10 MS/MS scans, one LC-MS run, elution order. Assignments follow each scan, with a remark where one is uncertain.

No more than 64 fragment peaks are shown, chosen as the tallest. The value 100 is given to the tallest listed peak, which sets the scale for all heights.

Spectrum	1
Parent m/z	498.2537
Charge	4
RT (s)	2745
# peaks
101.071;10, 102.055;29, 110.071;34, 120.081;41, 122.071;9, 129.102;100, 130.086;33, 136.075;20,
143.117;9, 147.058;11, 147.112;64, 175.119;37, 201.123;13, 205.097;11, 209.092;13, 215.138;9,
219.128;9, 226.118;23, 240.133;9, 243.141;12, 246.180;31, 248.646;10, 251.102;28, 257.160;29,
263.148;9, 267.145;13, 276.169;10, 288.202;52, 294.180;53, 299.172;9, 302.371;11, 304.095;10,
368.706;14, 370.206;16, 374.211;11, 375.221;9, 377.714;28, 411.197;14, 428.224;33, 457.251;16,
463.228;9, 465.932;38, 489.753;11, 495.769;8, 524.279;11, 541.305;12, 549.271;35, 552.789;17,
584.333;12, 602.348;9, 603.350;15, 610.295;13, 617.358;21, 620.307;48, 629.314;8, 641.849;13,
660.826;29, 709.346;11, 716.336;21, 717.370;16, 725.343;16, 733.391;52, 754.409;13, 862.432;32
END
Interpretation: NKQGLETDNKELAC[Propionamide]EVK
Reliability: more likely than not, 75%
Competing matches: none
Ion assignments:
immonium Q 101.07
immonium E 102.06
y1-H2O 129.10
y1-NH3 130.09
y1 147.11
b2-NH3 226.12
b2 243.14
y2 246.18
int QGL 299.17
y3 375.22
b4-NH3 411.20
b4 428.22
y8++ 495.77
b5-NH3 524.28
b5 541.31
y4 549.27
y9++ 552.79
y10++ 610.30
y5 620.31
b11++ 629.31
y11++ 660.83
y12-H2O++ 716.34
y12++ 725.34
y6 733.39
y7 862.43

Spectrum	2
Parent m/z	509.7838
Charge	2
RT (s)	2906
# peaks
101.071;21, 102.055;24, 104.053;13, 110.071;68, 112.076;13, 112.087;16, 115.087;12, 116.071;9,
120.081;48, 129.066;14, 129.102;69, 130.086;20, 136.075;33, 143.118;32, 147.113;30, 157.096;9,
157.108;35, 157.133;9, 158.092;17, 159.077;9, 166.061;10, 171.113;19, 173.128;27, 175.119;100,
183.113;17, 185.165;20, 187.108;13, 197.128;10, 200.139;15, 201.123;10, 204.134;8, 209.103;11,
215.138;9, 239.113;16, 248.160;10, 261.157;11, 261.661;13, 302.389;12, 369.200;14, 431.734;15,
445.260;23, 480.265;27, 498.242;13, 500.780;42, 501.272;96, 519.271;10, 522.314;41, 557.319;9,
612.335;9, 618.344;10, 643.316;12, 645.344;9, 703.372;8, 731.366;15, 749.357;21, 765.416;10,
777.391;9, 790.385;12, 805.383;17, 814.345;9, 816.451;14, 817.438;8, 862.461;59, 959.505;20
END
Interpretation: RPFVGC[Propionamide]LR
Reliability: highly likely, 90%
Competing matches: none
Intensity explained: 35%
Ion assignments:
immonium R-NH3 112.09
immonium F 120.08
y1-H2O 157.11
y1-NH3 158.09
y1 175.12
y7++ 431.73
prec-H2O++ 500.78
prec-NH3++ 501.27
y4 519.27
b5 557.32
y5 618.34
a6 703.37
b6 731.37
y7 862.46

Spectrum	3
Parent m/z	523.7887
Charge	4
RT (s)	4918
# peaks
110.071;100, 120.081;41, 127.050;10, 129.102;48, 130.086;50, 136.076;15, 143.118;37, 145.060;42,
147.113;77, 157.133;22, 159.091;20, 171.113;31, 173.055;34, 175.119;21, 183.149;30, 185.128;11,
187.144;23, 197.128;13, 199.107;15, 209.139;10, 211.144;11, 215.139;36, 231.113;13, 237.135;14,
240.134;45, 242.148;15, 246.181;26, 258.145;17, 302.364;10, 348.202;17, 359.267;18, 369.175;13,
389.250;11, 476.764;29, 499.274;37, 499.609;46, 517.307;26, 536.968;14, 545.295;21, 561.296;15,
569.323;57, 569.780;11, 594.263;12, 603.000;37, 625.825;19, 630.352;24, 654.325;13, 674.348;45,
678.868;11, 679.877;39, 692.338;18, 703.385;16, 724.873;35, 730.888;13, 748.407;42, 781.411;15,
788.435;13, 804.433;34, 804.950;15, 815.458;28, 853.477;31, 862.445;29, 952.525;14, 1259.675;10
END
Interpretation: N[Deamidated]GLTPLHVAVHHNNLDIVK
Reliability: more likely than not, 80%
Competing matches: none
Ion assignments:
immonium H 110.07
y1-H2O 129.10
y1-NH3 130.09
int GL-CO 143.12
a2 145.06
y1 147.11
int GL 171.11
b2 173.06
int PL-CO 183.15
int LT-CO 187.14
int LT-H2O 197.13
int TP 199.11
int HV-CO 209.14
int PL 211.14
int LT 215.14
int HV 237.14
y2 246.18
a3 258.15
int PLH 348.20
y3 359.27
b4-H2O 369.18
y8++ 476.76
y13+++ 499.27
y13+++ M+1 499.61
y14+++ 536.97
y9++ 545.30
y15+++ 569.32
y16+++ 603.00
y11++ 630.35
y12++ 679.88
y13++ 748.41
y14++ 804.95
y7 815.46
y15++ 853.48
y8 952.53
y11 1259.68

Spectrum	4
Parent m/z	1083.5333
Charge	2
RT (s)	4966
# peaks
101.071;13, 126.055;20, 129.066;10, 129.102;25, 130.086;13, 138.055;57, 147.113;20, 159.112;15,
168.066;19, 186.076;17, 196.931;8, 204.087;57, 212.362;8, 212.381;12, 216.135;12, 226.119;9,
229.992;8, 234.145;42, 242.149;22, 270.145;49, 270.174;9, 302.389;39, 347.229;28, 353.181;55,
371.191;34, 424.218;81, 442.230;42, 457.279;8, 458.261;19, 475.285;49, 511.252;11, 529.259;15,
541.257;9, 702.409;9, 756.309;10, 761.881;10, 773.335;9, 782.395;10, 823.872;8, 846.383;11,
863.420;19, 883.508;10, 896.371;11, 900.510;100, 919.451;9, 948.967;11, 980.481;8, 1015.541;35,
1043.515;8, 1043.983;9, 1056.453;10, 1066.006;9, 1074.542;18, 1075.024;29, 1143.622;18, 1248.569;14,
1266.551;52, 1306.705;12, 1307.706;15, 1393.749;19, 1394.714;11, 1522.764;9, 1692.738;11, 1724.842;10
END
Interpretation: [Formyl]-LQTASDESYKDPTNIQLSK
Reliability: highly likely, 90%
Competing matches: none
Intensity explained: 69%
Ion assignments:
immonium Q 101.07
y1-H2O 129.10
y1-NH3 130.09
y1 147.11
y2-H2O 216.14
y2 234.15
a2 242.15
b2 270.15
y3 347.23
b3-H2O 353.18
b3 371.19
b4-H2O 424.22
b4 442.23
y4-H2O 457.28
y4-NH3 458.26
y4 475.29
b5-H2O 511.25
b5 529.26
y6 702.41
b7-NH3 756.31
y13++ 761.88
b7 773.34
b15++ 846.38
y8-NH3 883.51
y8 900.51
y17++ 948.97
y9 1015.54
prec-H2O++ 1074.54
prec-NH3++ 1075.02
y10 1143.62
b11-H2O 1248.57
b11 1266.55
y11 1306.71
y11 M+1 1307.71
y12 1393.75
y13 1522.76
y15 1724.84

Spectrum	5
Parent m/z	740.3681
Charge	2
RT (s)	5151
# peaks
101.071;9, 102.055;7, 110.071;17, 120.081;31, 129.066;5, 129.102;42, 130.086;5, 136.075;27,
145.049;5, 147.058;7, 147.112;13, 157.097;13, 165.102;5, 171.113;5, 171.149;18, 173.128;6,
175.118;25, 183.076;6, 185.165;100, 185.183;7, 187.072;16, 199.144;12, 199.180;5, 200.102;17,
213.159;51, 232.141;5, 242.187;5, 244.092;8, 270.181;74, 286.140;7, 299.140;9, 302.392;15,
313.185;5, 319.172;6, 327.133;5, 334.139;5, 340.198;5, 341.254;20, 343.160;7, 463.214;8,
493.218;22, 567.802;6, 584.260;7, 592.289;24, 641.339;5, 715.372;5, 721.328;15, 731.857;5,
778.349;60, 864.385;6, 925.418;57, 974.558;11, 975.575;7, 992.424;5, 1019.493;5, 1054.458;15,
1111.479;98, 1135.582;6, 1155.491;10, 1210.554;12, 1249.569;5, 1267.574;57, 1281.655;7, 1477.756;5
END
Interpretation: VIGVGEFGEVC[Propionamide]SGR
Reliability: highly likely, 90%
Competing matches: none
Intensity explained: 71%
Ion assignments:
immonium E 102.06
immonium F 120.08
int GV-CO 129.10
int GV 157.10
int IG 171.11
y1 175.12
a2 185.17
int GE 187.07
b2 213.16
y2 232.14
a3 242.19
b3 270.18
int VGE 286.14
y3 319.17
int GEF 334.14
int GVGE 343.16
y8++ 463.21
y4 493.22
y5 592.29
y6 721.33
prec-NH3++ 731.86
y7 778.35
y8 925.42
y9 1054.46
y10 1111.48
y11 1210.55
y12-H2O 1249.57
y12 1267.57

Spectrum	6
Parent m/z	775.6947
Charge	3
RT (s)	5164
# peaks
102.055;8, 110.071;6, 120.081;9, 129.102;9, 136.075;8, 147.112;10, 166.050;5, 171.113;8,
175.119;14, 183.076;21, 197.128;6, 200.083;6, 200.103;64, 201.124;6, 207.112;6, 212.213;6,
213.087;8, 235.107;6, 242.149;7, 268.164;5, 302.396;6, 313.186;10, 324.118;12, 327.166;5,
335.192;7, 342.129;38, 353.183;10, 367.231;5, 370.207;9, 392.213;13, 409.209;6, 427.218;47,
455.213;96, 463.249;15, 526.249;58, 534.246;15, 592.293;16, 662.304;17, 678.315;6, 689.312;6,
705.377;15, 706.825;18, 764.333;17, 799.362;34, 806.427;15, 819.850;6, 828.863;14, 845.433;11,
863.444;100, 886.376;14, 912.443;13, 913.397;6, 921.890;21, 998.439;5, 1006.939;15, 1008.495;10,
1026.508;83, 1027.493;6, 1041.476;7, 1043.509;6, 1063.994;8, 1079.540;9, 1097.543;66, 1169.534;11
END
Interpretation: AQLGIADEN[Deamidated]GWQEIHQAC[Carbamidomethyl]QR
Reliability: almost certain, 99%
Competing matches: none
Intensity explained: 32%
Ion assignments:
immonium E 102.06
immonium H 110.07
y1 175.12
b2-NH3 183.08
b2 200.10
int GIA 242.15
b3 313.19
b4-NH3 353.18
b4 370.21
y4 534.25
y5 662.30
y10++ 678.32
y11++ 706.83
y12++ 764.33
y6 799.36
y13-H2O++ 819.85
y13++ 828.86
y14++ 886.38
y7 912.44
y15++ 921.89
y17-NH3++ 998.44
y17++ 1006.94
y8 1041.48
y9 1169.53

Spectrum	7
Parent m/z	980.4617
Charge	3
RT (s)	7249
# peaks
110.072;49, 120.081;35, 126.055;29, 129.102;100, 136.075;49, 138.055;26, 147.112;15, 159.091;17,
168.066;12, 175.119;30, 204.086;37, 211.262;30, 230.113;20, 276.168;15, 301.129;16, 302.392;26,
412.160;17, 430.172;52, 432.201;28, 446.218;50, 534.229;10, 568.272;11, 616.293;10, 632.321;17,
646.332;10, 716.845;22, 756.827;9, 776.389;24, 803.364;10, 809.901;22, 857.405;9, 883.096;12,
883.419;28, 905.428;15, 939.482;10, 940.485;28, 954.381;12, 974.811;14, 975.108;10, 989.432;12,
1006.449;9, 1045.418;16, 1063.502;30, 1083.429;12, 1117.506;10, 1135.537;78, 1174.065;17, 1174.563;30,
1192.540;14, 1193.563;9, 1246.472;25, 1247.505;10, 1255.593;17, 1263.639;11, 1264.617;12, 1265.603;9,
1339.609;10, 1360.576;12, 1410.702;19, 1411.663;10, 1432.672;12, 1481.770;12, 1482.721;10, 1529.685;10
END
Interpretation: EYHYGN[Deamidated]NFGYIVAFKPFDGEEWKK
Reliability: about even, 45%
Competing matches: EYHYGNN[Deamidated]FGYIVAFKPFDGEEWKK (about even, 40%)
Ion assignments for the first candidate:
immonium H 110.07
immonium F 120.08
y1-H2O 129.10
immonium Y 136.08
y1 147.11
immonium W 159.09
int FK 276.17
int YH 301.13
b3-H2O 412.16
b3 430.17
y7++ 446.22
y9++ 568.27
y10++ 632.32
b13-NH3++ 756.83
y6 776.39
y22+++ 883.10
y22+++ M+1 883.42
b9 1083.43
y9-H2O 1117.51
y9 1135.54
y20++ 1174.07
y20++ M+1 1174.56
b10 1246.47
y21++ 1255.59
y10 1263.64
y11 1410.70
y12 1481.77
b13 1529.69

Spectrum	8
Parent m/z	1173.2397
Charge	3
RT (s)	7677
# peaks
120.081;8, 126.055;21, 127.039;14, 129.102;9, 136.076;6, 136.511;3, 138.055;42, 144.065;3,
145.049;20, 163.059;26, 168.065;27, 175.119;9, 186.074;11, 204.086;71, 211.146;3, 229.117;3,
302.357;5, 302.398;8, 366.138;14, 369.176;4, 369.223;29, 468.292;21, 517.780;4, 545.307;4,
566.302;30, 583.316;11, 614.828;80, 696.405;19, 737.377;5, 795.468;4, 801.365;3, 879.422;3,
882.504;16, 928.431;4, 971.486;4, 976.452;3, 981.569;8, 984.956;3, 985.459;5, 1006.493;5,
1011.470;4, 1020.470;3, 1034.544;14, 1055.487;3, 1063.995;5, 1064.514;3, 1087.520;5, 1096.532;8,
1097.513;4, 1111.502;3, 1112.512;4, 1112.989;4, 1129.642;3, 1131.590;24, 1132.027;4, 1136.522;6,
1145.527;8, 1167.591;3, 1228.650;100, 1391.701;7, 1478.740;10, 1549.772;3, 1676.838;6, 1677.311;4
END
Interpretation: ISKFS[Phospho]PIEEAKDVESDLASYPPPTVSSSLTSR
Reliability: more likely than not, 75%
Competing matches: IS[Phospho]KFSPIEEAKDVESDLASYPPPTVSSSLTSR (less likely, 10%)
Ion assignments for the first candidate:
immonium F 120.08
immonium Y 136.08
y1 175.12
int PI 211.15
int VE 229.12
y10++ 517.78
b5-H3PO4 545.31
y11++ 566.30
y12++ 614.83
y7 737.38
b16-H3PO4++ 879.42
b18-H3PO4++ 971.49
b17-NH3++ 976.45
b17++ 984.96
b17++ M+1 985.46
b18-H2O++ 1011.47
b18++ 1020.47
y10 1034.54
b19-NH3++ 1055.49
b19++ 1064.00
b19++ M+1 1064.51
b20-H3PO4++ 1096.53
b9 1111.50
b9 M+1 1112.51
y11 1131.59
b20-H2O++ 1136.52
b20++ 1145.53
y12 1228.65
y13 1391.70
y14 1478.74
y15 1549.77

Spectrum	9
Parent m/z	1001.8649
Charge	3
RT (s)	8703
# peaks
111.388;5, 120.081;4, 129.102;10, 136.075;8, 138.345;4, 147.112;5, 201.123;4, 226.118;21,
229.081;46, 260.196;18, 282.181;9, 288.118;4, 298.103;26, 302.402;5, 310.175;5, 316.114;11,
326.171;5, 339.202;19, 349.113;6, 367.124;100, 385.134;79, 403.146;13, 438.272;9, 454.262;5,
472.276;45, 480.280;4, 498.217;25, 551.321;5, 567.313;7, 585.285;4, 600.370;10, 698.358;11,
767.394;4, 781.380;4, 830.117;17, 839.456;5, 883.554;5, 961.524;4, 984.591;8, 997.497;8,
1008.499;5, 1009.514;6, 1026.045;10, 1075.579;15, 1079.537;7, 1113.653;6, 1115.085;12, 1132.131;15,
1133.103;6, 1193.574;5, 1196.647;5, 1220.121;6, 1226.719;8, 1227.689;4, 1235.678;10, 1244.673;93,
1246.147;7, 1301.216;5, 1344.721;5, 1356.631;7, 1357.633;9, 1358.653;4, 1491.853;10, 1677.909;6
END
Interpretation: [Formyl]-EASSLPQLVEMIADHQIETGLLKPDLK
Reliability: highly likely, 85%
Competing matches: none
Intensity explained: 67%
Ion assignments:
y1-H2O 129.10
y1 147.11
int SL 201.12
int PQ 226.12
b2 229.08
y2 260.20
a3 288.12
b3-H2O 298.10
b3 316.11
int PDL 326.17
int LPQ 339.20
b4-H2O 385.13
b4 403.15
int PQLV 438.27
y4-H2O 454.26
y4 472.28
b5-H2O 498.22
int PQLVE 567.31
y5 600.37
int PQLVEM 698.36
y15++ 839.46
y8 883.55
y17++ 961.52
y18++ 1026.05
y19++ 1075.58
y10 1113.65
y20++ 1132.13
y11 1226.72
y22-H2O++ 1235.68
y22++ 1244.67
y23++ 1301.22
y24++ 1344.72
y13 1491.85
y15 1677.91

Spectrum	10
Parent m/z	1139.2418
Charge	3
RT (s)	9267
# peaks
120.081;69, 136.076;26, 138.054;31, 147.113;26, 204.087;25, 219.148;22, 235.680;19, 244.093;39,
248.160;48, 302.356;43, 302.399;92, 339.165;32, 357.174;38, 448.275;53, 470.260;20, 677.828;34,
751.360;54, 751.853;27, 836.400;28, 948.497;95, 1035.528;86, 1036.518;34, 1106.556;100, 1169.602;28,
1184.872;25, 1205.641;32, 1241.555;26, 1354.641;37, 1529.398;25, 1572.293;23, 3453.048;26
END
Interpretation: ENLLGATESDPNLFVALYDFVASGDNTLSITK isolated at M+1
Reliability: highly likely, 90%
Competing matches: none
Intensity explained: 60%
Ion assignments:
immonium F 120.08
immonium Y 136.08
y1 147.11
b2 244.09
y2 248.16
b3-H2O 339.17
b3 357.17
y4 448.28
b4 470.26
y9 948.50
y10 1035.53
y10 M+1 1036.52
y11 1106.56
y12 1205.64
b12 1241.56
b13 1354.64

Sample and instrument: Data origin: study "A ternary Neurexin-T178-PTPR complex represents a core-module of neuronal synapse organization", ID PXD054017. The study covers Mus musculus and Rattus norvegicus. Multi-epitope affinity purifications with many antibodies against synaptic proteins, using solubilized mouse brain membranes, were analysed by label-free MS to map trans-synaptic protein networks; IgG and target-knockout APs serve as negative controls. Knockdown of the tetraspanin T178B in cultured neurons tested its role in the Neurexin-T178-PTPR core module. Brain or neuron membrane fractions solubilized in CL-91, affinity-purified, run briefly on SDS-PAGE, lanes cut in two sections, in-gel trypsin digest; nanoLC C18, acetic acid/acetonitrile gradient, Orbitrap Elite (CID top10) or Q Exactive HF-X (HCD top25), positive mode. Sample conditions: material: brain membrane fraction; treatment: none (input membranes); method: Q Exactive HF-X, HCD top25. Cleaved with trypsin. The technique used to fragment the peptides was HCD.